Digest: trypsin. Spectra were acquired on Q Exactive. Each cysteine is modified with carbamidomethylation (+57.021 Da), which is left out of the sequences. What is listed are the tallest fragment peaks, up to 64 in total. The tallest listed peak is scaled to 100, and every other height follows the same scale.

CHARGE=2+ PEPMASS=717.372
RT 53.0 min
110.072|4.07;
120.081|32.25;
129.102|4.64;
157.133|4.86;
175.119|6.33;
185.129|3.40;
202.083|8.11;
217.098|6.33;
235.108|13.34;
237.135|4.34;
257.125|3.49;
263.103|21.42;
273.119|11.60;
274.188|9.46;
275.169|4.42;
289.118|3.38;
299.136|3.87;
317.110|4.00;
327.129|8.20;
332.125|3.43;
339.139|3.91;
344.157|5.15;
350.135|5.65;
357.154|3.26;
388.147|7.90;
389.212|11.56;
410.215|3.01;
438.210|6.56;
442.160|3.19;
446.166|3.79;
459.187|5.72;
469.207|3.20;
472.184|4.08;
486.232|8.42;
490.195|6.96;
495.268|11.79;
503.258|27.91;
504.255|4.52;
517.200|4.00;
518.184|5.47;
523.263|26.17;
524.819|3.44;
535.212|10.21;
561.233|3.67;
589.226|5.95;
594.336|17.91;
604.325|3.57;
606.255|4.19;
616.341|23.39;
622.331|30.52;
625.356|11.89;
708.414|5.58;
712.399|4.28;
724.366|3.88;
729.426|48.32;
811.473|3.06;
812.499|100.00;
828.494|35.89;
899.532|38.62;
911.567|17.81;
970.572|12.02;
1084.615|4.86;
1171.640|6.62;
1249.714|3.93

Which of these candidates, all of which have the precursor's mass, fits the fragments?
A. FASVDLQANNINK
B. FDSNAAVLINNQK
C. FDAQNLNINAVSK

Candidate B, FDSNAAVLINNQK. Matched fragment ions of the b and y series: 0 for A, 14 for B and 2 for C.

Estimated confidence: 99%
What each peak is:
120.08,F immonium
129.10,y1-H2O
202.08,int(SN)
235.11,a2
257.13,int(NAA)
263.10,b2
273.12,int(SNA)
275.17,y2
317.11,int(DSN)
332.13,b3-H2O
344.16,int(SNAA)
350.14,b3
357.15,int(NNQ)
388.15,int(DSNA)
389.21,y3
446.17,b4-H2O
486.23,y4-NH3
503.26,y4
517.20,b5-H2O
518.18,b5-NH3
535.21,b5
589.23,b6-NH3
606.26,b6
616.34,y5
712.40,y6-NH3
729.43,y6
811.47,y7-NH3
828.49,y7
899.53,y8
970.57,y9
1084.62,y10
1171.64,y11